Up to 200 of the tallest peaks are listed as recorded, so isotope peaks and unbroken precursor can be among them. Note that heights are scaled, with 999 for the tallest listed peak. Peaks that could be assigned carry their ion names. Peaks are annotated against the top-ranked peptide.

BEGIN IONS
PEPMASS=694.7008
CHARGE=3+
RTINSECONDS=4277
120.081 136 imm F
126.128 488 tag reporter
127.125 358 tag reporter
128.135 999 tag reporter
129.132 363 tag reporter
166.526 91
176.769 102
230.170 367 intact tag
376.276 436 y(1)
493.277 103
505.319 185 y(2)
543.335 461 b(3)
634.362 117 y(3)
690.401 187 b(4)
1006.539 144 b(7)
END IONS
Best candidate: (+229.16)-IAEFTTNLAEEEEK(+229.16)
Estimated confidence: 90%
Alternative assignments: none close
Modified residues: a TMT 6/10/11-plex tag on the N-terminus and a TMT 6/10/11-plex tag on K14
Calculated monoisotopic mass: 2081.0934 Da
Share of listed intensity explained: 93%
Organism: Danio rerio
Observed mass: 2081.081 Da

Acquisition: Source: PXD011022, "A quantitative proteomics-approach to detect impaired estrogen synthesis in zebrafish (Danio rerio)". The sample analysed here came from Danio rerio. Experimental condition: material: liver; time: 21 days exposure. Peptides were generated by digestion with trypsin. These spectra were measured on Q Exactive.